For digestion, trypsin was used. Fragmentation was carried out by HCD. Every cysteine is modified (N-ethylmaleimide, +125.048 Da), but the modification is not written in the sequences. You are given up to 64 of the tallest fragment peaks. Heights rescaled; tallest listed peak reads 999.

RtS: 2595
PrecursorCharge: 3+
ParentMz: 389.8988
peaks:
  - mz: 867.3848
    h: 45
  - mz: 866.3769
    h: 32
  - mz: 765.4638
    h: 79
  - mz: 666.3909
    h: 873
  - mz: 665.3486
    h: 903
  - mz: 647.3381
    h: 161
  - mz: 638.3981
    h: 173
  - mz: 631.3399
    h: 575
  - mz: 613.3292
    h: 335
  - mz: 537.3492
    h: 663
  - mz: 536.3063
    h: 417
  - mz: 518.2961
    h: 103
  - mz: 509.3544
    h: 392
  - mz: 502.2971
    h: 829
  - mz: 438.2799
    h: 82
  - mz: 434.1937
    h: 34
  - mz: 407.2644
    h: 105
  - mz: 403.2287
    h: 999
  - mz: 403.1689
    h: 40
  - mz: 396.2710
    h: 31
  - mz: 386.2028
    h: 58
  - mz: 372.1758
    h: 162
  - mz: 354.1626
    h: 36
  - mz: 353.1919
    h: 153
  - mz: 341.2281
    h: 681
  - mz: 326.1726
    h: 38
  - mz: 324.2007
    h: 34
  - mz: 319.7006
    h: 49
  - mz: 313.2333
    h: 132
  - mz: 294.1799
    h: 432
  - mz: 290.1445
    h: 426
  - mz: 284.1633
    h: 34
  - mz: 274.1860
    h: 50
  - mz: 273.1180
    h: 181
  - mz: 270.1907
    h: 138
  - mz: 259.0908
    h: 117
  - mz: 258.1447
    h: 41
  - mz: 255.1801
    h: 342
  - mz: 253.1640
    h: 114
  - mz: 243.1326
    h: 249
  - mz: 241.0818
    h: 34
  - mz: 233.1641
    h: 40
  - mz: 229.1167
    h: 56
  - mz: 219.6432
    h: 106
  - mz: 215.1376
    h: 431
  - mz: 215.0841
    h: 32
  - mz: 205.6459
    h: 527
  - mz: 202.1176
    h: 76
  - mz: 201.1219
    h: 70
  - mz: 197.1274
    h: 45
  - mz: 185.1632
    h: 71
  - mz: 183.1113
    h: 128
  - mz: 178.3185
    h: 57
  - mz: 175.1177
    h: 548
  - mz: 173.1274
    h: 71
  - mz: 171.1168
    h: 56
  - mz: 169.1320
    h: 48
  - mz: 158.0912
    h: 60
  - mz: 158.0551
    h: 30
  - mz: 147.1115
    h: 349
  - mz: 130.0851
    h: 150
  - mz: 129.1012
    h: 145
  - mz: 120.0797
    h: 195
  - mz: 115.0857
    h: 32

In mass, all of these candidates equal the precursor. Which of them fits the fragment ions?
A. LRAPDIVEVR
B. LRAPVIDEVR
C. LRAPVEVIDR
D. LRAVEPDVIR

Select C (LRAPVEVIDR).

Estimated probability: 99%
Identified fragments:
- y1, 175.12
- y2, 290.14
- y3, 403.23
- y3++, 202.12
- y4, 502.30
- y5, 631.34
- b2, 270.19
- b3, 341.23
- b3++, 171.12
- b4, 438.28
- b4++, 219.64
- b5, 537.35
- b6, 666.39
- b7, 765.46
- y1-NH3, 158.09
- y2-NH3, 273.12
- y3-NH3, 386.20
- y5-H2O, 613.33
- b2-NH3, 253.16
- b3-NH3, 324.20
- a3, 313.23
- a5, 509.35
- a6, 638.40
- PV-CO internal, 169.13
- PV internal, 197.13
- VE-CO internal, 201.12
- VE internal, 229.12